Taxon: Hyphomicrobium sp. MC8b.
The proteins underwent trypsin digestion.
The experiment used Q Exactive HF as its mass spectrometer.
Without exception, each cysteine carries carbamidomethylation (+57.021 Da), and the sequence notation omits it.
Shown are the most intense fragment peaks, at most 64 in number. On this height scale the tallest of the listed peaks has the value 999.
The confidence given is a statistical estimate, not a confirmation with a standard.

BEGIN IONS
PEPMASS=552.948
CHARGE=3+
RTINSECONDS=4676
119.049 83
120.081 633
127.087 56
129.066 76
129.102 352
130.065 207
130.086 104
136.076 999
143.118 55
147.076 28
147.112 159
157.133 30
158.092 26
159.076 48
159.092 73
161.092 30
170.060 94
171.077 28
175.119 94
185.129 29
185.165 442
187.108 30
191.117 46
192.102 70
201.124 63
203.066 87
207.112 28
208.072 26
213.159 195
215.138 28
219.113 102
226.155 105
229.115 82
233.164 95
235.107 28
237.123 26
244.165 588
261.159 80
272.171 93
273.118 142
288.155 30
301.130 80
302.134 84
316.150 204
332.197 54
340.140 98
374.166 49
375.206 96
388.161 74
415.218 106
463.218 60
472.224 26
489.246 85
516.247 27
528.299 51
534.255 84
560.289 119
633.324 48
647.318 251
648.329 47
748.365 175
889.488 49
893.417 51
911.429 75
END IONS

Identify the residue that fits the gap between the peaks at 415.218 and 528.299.
The match is leucine or isoleucine (L/I): gap 113.081, residue mass 113.084.

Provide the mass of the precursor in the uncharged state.
1655.822 Da. Working: subtract the proton mass 1.00728 from the m/z, then multiply by 3.

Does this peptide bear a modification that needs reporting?
No modifications to list.

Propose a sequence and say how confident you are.
IVSDIFAYTSANMPK
Confidence in the match: very high, 99%

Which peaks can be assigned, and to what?
120.081 -> imm. F, 129.102 -> y1-H2O+, 130.086 -> y1-NH3+, 136.076 -> imm. Y, 147.112 -> y1+, 159.076 -> int. SA, 185.165 -> a2+, 187.108 -> int. VS, 191.117 -> int. FA-CO, 203.066 -> int. SD, 207.112 -> int. AY-CO, 213.159 -> b2+, 219.113 -> int. FA, 226.155 -> y2-H2O+, 233.164 -> int. IF-CO, 235.107 -> int. AY, 244.165 -> y2+, 261.159 -> int. IF, 273.118 -> int. SAN, 302.134 -> int. VSD, 316.150 -> int. SDI, 332.197 -> int. IFA, 374.166 -> int. TSAN, 375.206 -> y3+, 415.218 -> b4+, 463.218 -> int. SDIF, 472.224 -> y4-NH3+, 489.246 -> y4+, 528.299 -> b5+, 560.289 -> y5+, 647.318 -> y6+, 748.365 -> y7+, 893.417 -> y8-H2O+, 911.429 -> y8+

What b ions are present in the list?
b2, b4 and b5.

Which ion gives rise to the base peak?
m/z 136.076 corresponds to imm. Y, i.e. the immonium ion of tyrosine.

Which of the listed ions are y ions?
y1, y2, y3, y4, y5, y6, y7 and y8.